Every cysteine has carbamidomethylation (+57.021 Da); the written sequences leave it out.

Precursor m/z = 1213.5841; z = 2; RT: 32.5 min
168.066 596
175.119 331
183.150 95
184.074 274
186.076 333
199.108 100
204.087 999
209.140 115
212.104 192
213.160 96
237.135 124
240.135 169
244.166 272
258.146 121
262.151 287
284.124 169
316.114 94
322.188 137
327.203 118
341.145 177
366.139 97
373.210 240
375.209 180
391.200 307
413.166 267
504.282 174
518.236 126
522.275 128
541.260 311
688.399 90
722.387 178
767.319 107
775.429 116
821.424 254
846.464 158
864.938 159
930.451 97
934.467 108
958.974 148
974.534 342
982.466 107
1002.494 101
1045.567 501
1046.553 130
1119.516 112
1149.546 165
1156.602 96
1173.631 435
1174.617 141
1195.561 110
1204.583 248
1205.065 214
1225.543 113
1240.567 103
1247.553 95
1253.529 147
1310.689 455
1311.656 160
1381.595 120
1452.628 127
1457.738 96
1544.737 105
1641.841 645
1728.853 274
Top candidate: STSFSGMSPSFHQAGAASAILESR (confidence 99%)
Chemical formula: C103H160N30O36S
Monoisotopic mass: 2425.1332 Da
Precursor mass error: +8.4 ppm
Bonds covered: 18 of 23
Protein: Intermediate filament tail domain protein (M513_03707, A0A085NGU4)
Position in protein: 83-106
Organism: Trichuris suis
Order taken from the database: S1-T2, S3-F4, P9-S10, G15-A16, A19-I20
Marked peaks:
168.066 596 n/a
175.119 331 y1
183.150 95 n/a
184.074 274 n/a
186.076 333 n/a
199.108 100 n/a
204.087 999 n/a
209.140 115 n/a
212.104 192 n/a
213.160 96 n/a
237.135 124 n/a
240.135 169 n/a
244.166 272 n/a
258.146 121 n/a
262.151 287 y2
284.124 169 n/a
316.114 94 n/a
322.188 137 n/a
327.203 118 n/a
341.145 177 n/a
366.139 97 n/a
373.210 240 n/a
375.209 180 n/a
391.200 307 y3
413.166 267 n/a
504.282 174 y4
518.236 126 n/a
522.275 128 n/a
541.260 311 n/a
688.399 90 y6
722.387 178 n/a
767.319 107 n/a
775.429 116 y7
821.424 254 y16++
846.464 158 y8
864.938 159 y17++
930.451 97 y18++
934.467 108 n/a
958.974 148 y19++
974.534 342 y10
982.466 107 n/a
1002.494 101 y20++
1045.567 501 y11
1046.553 130 n/a
1119.516 112 y22++
1149.546 165 n/a
1156.602 96 y12-NH3
1173.631 435 y12
1174.617 141 n/a
1195.561 110 n/a
1204.583 248 parent-H2O++
1205.065 214 parent-NH3++
1225.543 113 n/a
1240.567 103 n/a
1247.553 95 n/a
1253.529 147 b12
1310.689 455 y13
1311.656 160 n/a
1381.595 120 b13
1452.628 127 b14
1457.738 96 y14
1544.737 105 n/a
1641.841 645 y16
1728.853 274 y17

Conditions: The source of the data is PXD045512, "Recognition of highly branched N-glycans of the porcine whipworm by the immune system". Sampled organism(s): Trichuris suis. Enzymatic digestion was performed using trypsin. Analysis was carried out on Q Exactive.